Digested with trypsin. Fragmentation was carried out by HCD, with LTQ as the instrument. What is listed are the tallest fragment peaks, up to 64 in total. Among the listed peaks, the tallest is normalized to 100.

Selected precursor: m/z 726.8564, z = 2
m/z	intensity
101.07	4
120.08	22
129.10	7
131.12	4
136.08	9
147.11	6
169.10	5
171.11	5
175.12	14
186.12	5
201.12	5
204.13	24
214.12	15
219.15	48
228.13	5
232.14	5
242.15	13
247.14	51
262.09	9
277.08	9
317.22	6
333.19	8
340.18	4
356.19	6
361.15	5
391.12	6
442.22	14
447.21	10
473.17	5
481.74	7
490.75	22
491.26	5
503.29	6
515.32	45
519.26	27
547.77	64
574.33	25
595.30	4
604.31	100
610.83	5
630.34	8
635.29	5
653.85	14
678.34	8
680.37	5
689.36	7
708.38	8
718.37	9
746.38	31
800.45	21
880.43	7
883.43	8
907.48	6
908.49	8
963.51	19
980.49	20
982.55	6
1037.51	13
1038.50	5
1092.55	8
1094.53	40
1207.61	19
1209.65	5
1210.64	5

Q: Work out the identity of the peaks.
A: y1 at 147.11, y2 at 204.13, y3 at 317.22, y5 at 515.32, y6 at 630.34, y8 at 800.45, y9 at 963.51, y10 at 1092.55, b2 at 214.12, b3 at 361.15, y1-H2O at 129.10, b4-NH3 at 473.17, a2 at 186.12, immonium Y at 136.08

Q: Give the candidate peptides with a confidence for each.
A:
1) VNM[+15.9949]EYGLDPTIGK [0.99]
Likely co-fragmented peptide: FVIGGPHGDAGLTGR/2 at m/z 727.39, with y1 at 175.12, y2 at 232.14, b2 at 247.14, y3 at 333.19, y5 at 503.29, y6 at 574.33, y7 at 689.36, b7 at 708.38, y8 at 746.38, b9 at 880.43, y9 at 883.43, y10 at 980.49, y11 at 1037.51, y12 at 1094.53, y13 at 1207.61